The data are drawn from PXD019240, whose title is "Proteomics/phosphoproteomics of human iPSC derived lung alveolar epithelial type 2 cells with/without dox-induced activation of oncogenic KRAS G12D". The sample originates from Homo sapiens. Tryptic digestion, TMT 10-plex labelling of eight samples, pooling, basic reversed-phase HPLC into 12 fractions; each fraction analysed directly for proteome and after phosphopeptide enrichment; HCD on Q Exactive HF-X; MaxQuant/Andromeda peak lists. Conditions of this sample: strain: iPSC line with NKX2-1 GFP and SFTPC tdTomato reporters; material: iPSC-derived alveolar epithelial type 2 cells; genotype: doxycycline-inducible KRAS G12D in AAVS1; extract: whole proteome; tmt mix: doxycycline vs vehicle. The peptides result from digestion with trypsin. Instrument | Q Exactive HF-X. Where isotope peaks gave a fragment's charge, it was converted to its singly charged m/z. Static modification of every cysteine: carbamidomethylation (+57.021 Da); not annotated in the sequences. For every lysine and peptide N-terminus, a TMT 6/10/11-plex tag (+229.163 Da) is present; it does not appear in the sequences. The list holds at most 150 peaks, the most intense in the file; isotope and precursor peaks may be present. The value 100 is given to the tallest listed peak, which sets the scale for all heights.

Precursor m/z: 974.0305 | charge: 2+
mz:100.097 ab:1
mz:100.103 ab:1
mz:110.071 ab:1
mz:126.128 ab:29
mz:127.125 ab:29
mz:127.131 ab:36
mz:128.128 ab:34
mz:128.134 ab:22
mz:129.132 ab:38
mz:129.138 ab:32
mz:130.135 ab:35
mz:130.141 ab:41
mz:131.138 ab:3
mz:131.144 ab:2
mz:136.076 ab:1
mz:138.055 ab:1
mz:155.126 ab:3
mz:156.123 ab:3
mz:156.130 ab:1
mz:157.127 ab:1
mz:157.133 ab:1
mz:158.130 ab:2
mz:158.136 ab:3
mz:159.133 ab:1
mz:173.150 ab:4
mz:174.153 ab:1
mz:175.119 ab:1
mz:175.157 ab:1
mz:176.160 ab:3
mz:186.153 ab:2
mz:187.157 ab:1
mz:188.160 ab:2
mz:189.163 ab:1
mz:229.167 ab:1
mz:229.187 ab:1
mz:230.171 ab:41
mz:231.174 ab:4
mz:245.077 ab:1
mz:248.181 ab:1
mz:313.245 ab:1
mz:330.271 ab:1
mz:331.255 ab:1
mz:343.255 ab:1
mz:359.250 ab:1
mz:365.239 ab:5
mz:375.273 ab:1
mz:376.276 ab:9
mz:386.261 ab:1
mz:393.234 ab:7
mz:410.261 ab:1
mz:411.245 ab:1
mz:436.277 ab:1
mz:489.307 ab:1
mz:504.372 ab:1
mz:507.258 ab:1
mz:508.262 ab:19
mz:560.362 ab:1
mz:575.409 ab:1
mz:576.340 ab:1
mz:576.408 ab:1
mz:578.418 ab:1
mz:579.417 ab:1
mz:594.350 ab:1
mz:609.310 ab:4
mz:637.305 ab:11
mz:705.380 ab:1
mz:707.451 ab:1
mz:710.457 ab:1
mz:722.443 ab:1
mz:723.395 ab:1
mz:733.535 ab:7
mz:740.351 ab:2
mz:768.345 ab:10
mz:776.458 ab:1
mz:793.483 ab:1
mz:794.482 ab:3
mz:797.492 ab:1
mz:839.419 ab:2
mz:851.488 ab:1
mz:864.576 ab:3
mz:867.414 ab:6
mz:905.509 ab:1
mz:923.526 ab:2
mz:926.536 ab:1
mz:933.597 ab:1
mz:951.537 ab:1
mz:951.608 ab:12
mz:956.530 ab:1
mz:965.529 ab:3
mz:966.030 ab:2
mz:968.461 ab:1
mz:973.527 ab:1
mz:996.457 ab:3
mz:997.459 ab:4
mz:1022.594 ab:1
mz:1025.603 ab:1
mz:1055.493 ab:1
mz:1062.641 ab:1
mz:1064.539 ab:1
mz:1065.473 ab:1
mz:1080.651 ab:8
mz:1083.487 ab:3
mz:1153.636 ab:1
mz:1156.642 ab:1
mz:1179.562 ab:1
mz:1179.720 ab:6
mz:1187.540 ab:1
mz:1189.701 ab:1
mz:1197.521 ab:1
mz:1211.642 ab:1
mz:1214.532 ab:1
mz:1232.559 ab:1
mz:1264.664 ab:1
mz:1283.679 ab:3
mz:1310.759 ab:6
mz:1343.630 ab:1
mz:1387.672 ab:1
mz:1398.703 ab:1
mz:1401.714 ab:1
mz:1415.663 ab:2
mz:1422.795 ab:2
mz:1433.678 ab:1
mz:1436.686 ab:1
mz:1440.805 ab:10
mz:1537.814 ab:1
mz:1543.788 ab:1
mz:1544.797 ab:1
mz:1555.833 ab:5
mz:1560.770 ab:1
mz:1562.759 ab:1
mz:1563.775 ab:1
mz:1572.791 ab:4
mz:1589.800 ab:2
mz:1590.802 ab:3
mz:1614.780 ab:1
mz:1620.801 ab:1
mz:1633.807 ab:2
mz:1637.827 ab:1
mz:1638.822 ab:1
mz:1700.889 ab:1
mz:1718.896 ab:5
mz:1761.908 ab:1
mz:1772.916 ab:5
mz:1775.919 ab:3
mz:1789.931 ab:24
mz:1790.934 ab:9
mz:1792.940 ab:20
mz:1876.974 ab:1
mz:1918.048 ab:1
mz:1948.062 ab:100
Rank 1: YDEMVESMKK
Match confidence: 99%
PTMs: only the fixed ones; Error: +0.1 ppm; Intensity explained: 64%; Cleavages seen: 9 of 9; Protein match: 14-3-3 protein epsilon (YWHAE, P62258); Residues: 20-29; Precursor neutral mass: 1946.046 Da; Residues the ladder does not order: none
Fragment annotation:
ion	m/z
y1 +K	376.276
y2 +K	733.535
y3 +M	864.576
y4 +S	951.608
y5 +E	1080.651
y6 +V	1179.720
y7 +M	1310.759
b1 +Y	393.234
b2 +D	508.262
b3 +E	637.305
b4 +M	768.345
b5 +V	867.414
b6 +E	996.457
b7 +S	1083.487
b8 +M	1214.532
y1-17	359.250
y4-18	933.597
y5-18	1062.641
y9-17	1537.814
b7-18	1065.473
a1	365.239
a3	609.310
a4	740.351
a5	839.419
a6	968.461
a7	1055.493
int SMK	576.340
int ESMK	705.380
Y immonium	136.076
whole tag	230.171
tag reporter	126.128
tag reporter	127.125
tag reporter	127.131
tag reporter	128.128
tag reporter	128.134
tag reporter	129.132
tag reporter	129.138
tag reporter	130.135
tag reporter	130.141
tag reporter	131.138
tag reporter	131.144
whole tag+i	231.174